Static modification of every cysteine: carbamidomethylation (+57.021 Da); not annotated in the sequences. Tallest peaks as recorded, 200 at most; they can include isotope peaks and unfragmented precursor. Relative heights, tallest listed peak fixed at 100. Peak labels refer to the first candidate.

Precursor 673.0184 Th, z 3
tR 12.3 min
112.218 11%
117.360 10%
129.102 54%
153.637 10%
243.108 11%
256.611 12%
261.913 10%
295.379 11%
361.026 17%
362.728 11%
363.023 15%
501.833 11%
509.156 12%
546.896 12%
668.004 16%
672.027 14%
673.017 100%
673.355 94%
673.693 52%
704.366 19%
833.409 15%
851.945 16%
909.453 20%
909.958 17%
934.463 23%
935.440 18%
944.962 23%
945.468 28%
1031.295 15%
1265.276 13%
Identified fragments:
prec^3: 673.017
prec^3 iso1: 673.355
prec^3 iso2: 673.693
y19^2 iso1: 945.468
y19^2: 944.962
y9: 934.463
y18^2: 909.453
y7: 704.366
y18^2 iso1: 909.958
y17^2: 851.945
y8: 833.409
Proposed peptides:
1. KADAAANQGKKTESASVQGR (prob. 90%)
Modified residues: none; Molecular formula: C81H141N29O31; Monoisotopic mass: 2016.0348 Da; Precursor mass error: -0.7 ppm; Bond coverage: 6 of 19; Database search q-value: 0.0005; From protein: Ribosome-binding protein 1 (RRBP1, Q9P2E9); Residues: 589-608; Organism: Homo sapiens; Order not fixed by the main ion series: A4-K11, S14-R20

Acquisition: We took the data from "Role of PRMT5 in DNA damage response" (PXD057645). The sample comes from Homo sapiens. Proteins were digested with trypsin. Run on Orbitrap Exploris 240, fragmented with HCD.